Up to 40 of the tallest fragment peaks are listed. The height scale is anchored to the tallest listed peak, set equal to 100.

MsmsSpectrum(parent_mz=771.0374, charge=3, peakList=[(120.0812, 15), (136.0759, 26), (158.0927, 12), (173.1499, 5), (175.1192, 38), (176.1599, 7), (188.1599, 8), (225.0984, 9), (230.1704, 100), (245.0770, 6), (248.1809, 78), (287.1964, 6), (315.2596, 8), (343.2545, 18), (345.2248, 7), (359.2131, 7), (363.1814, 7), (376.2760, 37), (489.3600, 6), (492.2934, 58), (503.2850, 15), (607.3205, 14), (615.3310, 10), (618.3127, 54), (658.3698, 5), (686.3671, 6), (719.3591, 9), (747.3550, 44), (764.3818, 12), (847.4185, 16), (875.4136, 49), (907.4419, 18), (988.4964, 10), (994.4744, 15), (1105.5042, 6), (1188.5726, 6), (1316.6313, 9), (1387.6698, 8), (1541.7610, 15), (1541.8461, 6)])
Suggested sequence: (tmt)-LC(cam)DEQLSNQSHYDFGLR - very high
Molecular formula: C96[13C]4H152N27[15N]O33S
Monoisotopic mass: 2310.0902 Da
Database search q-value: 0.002
Assignments:
  120.0812 F immonium
  136.0759 Y immonium
  158.0927 y1-NH3
  175.1192 y1
  225.0984 SH internal
  230.1704 tag ion
  245.0770 DE internal
  315.2596 a1
  343.2545 b1
  345.2248 y3
  492.2934 y4
  503.2850 b2
  607.3205 y5
  618.3127 b3
  719.3591 a4
  747.3550 b4
  847.4185 a5
  875.4136 b5
  907.4419 y7
  988.4964 b6
  994.4744 y8
  1105.5042 y9-NH3

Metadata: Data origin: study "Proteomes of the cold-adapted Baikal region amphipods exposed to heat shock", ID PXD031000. Experimental condition: organism: Eulimnogammarus cyaneus; material: whole body; mixed conditions: heat shock (24.6 °C, 24 h), control 6 °C before and after exposition, pooled reference. Proteins were digested with trypsin. Acquisition was done on Q Exactive. Processing: isotope clusters collapsed and converted to charge 1; other peaks left as measured.